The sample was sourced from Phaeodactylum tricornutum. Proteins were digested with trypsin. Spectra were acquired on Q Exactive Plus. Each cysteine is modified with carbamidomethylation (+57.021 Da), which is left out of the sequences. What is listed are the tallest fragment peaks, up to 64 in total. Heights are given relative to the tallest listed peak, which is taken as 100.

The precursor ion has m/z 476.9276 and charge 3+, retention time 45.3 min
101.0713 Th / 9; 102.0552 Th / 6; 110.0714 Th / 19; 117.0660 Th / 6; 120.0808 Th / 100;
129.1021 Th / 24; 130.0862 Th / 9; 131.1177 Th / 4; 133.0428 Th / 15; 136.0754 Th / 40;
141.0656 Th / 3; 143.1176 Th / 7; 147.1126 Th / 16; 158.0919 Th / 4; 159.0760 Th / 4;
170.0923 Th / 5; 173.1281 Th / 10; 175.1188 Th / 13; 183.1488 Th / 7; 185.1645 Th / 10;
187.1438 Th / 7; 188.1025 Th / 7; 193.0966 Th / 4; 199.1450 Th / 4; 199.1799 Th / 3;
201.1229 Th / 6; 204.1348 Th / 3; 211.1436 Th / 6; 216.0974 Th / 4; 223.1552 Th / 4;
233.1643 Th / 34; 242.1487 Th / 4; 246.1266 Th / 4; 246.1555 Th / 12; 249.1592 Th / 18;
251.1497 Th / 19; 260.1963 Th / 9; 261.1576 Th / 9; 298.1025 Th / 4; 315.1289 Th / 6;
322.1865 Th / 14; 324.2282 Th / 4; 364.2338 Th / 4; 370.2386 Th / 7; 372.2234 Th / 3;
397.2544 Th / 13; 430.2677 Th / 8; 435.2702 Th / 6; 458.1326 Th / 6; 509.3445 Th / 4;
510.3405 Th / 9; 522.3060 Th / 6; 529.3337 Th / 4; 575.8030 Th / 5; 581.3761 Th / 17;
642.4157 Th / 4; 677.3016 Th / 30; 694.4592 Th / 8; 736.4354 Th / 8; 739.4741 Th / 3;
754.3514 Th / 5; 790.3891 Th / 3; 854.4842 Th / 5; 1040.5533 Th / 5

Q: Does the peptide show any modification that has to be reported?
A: No reportable modification.

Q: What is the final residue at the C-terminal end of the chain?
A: That is lysine (K).

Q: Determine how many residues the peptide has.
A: A total of 12 residues.

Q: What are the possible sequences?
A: FLQGECLALHLK 99%

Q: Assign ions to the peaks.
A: y1 +K = 147.11, y2 +L = 260.20, y3 +H = 397.25, y4 +L = 510.34, y5 +A = 581.38, y6 +L = 694.46, y7 +C = 854.48, y9 +GE = 1040.55, b2 +FL = 261.16, y1-H2O = 129.10, y1-NH3 = 130.09, y10-H2O(2+) = 575.80, a2 = 233.16, QGE internal = 315.13, ALH internal = 322.19, LHL internal = 364.23, LALH internal = 435.27, Imm-Q = 101.07, Imm-E = 102.06, Imm-H = 110.07, Imm-F = 120.08, Imm-C(cam) = 133.04
Probably mixed in: VIPLVPSVK/2 at m/z 476.32, with y4 = 430.27, y5 = 529.33, y6 = 642.42, y7 = 739.47